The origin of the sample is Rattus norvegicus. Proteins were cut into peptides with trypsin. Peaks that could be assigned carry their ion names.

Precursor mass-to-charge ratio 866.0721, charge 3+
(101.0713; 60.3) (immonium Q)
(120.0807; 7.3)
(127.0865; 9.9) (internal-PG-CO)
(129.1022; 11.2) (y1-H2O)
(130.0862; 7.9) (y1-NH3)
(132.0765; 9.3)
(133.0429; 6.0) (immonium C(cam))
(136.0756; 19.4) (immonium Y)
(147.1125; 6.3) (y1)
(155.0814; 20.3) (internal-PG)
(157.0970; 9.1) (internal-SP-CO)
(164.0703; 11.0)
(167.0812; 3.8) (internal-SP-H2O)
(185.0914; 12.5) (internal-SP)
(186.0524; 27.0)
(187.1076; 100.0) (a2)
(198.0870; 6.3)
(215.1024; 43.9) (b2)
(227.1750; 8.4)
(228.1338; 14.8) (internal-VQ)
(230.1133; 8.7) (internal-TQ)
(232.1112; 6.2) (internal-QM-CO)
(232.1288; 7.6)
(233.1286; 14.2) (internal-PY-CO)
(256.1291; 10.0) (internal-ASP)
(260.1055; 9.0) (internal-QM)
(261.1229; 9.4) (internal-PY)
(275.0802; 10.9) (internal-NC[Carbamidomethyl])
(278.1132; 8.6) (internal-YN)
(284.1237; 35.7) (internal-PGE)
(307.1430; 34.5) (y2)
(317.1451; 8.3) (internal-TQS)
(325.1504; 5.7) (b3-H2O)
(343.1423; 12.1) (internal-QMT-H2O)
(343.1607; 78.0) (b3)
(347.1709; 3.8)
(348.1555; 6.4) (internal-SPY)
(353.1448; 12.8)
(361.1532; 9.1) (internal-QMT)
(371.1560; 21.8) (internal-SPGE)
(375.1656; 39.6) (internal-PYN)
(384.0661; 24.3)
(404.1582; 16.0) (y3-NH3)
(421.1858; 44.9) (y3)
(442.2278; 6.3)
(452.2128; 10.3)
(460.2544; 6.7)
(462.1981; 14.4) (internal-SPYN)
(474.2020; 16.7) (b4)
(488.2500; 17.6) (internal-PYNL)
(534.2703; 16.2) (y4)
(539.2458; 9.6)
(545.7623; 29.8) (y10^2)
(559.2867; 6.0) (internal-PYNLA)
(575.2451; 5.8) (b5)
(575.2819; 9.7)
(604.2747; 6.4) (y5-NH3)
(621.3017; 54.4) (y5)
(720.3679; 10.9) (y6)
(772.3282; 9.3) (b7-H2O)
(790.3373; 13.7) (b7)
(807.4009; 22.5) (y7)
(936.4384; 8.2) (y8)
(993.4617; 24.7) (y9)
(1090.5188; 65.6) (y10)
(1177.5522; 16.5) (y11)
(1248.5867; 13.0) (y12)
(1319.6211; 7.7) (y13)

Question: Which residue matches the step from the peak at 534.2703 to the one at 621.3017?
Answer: Between the peaks lies a gap of 87.0314, matching serine (S), for which the residue mass is 87.0320.

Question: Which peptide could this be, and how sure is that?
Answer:
  DVQMTQSPYNLAASPGESVSINC[Carbamidomethyl]K [very strong]

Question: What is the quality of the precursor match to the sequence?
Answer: A theoretical m/z of 866.0721 puts the error at 0.0 ppm.

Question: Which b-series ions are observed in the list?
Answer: b2, b3, b4, b5 and b7.